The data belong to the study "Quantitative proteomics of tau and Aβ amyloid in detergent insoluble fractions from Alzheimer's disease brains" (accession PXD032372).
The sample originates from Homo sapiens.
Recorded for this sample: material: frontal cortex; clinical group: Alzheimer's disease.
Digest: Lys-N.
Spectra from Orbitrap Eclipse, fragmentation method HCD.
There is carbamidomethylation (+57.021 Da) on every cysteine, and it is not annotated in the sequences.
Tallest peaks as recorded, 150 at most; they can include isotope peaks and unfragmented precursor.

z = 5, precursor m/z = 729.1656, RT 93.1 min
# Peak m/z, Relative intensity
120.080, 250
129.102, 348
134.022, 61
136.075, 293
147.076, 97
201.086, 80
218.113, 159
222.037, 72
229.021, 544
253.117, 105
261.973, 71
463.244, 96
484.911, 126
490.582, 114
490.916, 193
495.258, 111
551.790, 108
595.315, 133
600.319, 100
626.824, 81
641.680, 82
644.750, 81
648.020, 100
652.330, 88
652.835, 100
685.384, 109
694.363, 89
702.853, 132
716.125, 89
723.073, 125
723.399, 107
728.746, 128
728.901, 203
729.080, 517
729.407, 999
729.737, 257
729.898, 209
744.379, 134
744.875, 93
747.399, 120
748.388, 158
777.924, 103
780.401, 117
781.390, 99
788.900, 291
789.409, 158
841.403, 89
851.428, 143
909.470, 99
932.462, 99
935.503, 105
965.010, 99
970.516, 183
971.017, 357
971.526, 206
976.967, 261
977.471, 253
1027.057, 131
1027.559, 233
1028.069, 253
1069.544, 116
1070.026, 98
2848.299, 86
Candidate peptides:
* KVQRAVCM(ox)LSNTTAIAEAWARLDHKFDLM(ox)YA [0.90]
Modifications: oxidation on M8 and oxidation on M29
Monoisotopic mass: 3640.7953 Da
Precursor error: -1.0 ppm
Matched intensity: 25%
Backbone bonds with an ion: 9 of 30
Observed mass: 3640.792 Da
Order not shown by the fragments: K1-M8, T13-A14, A16-A18, W19-M29, Y30-A31
Fragment annotation: Imm-F (120.080), Imm-Y (136.075), y2 (253.117), b8++ (495.258), b9++ (551.790), b10++ (595.315), b11++ (652.330), b11++ 13C (652.835), b12++ (702.853), b13-H2O++ (744.379), b13-H2O++ 13C (744.875), y20+++ (780.401), b14++ (788.900), y13++ (841.403), y15-H2O++ (932.462), y16++ (976.967), y16++ 13C (977.471)